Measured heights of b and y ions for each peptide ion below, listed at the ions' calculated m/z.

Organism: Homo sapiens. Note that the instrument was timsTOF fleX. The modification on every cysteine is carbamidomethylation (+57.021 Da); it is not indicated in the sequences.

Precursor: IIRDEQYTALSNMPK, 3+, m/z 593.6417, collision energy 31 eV
689.3651: 0.10 [y6]
755.4046: 0.19 [b6]
760.4022: 1.00 [y7]
861.4499: 0.10 [y8]
918.4680: 0.48 [b7]
1019.5156: 0.34 [b8]
1024.5132: 0.44 [y9]
1090.5527: 0.62 [b9]

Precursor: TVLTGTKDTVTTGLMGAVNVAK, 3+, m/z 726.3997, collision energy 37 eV
873.9689: 0.33 [b18^2]
902.5128: 0.48 [y9]
917.4938: 0.32 [b9]
932.4958: 0.32 [y19^2]
959.5342: 0.74 [y10]
989.0379: 1.00 [y20^2]
1016.5623: 0.45 [b10]
1038.5721: 0.31 [y21^2]
1060.5819: 0.25 [y11]
1117.6100: 0.40 [b11]
1161.6296: 0.25 [y12]

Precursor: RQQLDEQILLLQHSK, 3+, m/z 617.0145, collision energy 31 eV
838.5145: 0.53 [y7]
898.4377: 0.72 [b7]
951.5986: 0.60 [y8]
1011.5218: 1.00 [b8]
1124.6058: 0.71 [b9]